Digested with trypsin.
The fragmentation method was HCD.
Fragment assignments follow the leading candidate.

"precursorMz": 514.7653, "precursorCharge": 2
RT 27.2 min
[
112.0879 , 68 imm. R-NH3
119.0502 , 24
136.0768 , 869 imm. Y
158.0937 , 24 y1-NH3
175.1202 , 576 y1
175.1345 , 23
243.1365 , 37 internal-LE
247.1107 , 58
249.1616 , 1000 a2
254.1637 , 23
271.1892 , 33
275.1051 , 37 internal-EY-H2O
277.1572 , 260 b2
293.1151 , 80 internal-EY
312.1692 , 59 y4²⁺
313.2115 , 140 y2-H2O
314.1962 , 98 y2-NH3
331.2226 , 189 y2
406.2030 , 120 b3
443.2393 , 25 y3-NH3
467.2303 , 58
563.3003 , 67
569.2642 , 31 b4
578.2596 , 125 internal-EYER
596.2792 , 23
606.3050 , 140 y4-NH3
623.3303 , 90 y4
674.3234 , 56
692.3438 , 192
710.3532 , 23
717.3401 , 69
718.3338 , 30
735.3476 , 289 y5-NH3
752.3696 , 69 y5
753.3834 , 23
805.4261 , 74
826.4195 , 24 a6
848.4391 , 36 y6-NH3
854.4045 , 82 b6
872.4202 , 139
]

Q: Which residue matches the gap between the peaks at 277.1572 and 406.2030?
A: Here the gap is 129.0458, a match for glutamate (E) with its residue mass of 129.0426.

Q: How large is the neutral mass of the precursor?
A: 1027.516 Da, found by subtracting 1.00728 from the m/z and multiplying the difference by 2.

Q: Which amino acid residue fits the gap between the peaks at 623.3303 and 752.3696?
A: Between the peaks lies a gap of 129.0393, matching glutamate (E), for which the residue mass is 129.0426.

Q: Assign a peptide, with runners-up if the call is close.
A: YLEYERR, very likely, 95%

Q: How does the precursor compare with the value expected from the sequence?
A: The calculated m/z comes out at 514.7616, for an error of +7.1 ppm.

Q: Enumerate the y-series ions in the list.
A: y1, y2, y4 and y5.

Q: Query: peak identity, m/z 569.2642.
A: m/z 569.2642, ion b4, the first 4 residues (YLEY), charge 1+.